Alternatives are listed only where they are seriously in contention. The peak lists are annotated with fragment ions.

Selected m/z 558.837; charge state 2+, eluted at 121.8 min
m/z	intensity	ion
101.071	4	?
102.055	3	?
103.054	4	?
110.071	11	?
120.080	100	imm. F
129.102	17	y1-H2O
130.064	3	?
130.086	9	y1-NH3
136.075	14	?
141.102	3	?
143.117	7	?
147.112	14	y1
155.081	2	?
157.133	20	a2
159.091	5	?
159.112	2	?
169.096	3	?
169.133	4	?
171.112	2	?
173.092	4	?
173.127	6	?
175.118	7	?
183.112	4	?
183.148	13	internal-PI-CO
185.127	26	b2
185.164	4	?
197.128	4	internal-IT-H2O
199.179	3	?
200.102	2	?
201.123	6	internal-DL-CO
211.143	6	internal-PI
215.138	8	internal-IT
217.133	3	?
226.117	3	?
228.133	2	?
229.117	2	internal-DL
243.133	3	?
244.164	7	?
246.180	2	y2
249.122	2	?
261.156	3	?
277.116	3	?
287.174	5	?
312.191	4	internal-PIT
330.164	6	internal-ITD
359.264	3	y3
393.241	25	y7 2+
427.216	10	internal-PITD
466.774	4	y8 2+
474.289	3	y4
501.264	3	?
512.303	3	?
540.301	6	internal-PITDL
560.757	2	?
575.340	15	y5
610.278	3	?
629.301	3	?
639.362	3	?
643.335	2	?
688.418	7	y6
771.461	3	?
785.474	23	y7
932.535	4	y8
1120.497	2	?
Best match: LAFPITDLVK
Estimated probability: 99%
Could also be: none
Modified residues: none
Elemental formula: C54H89N11O14
Share of listed intensity explained: 69%
Observed mass: 1115.659 Da
Residues the ladder does not order: L1-A2

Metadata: The protein sample was treated with trypsin for digestion. The fragmentation method was HCD, and the measurements were made on Q Exactive.